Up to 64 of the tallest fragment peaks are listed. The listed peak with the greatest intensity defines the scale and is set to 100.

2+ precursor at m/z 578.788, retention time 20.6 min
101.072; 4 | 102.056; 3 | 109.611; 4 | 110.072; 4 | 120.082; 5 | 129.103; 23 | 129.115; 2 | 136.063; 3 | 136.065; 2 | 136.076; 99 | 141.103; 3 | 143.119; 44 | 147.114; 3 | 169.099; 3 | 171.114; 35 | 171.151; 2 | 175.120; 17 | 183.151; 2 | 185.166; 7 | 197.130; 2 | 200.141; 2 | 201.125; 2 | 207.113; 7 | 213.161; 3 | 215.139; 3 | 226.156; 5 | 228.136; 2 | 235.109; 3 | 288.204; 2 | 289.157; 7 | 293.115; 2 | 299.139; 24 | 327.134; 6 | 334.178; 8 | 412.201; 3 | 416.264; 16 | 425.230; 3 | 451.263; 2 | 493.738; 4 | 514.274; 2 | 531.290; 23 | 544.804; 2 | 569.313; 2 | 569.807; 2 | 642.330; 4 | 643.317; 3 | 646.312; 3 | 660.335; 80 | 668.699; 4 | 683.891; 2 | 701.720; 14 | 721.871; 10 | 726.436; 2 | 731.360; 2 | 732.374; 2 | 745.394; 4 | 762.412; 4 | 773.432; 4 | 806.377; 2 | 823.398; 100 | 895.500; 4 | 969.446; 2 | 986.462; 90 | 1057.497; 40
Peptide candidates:
1. VAYYEDQLR (99%)
Molecular formula: C52H77N13O17
Calculated mass: 1155.5560 Da
Cleavages seen: 8 of 8
Observed mass: 1155.561 Da
Labelled peaks:
175.120 → y1
288.204 → y2
416.264 → y3
531.290 → y4
660.335 → y5
823.398 → y6
412.201 → y6^2+
986.462 → y7
493.738 → y7^2+
1057.497 → y8
171.114 → b2
334.178 → b3
642.330 → y5-18
806.377 → y6-17
143.119 → a2
207.113 → int. AY-28
235.109 → int. AY
293.115 → int. YE
299.139 → int. YY-28
327.134 → int. YY
101.072 → Q immonium
102.056 → E immonium
129.115 → R immonium
136.076 → Y immonium

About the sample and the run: This sample is of Desulfofundulus sp. TPOSR origin. For digestion, trypsin was used. Tandem mass spectra were obtained on Orbitrap Exploris 480 by means of HCD fragmentation.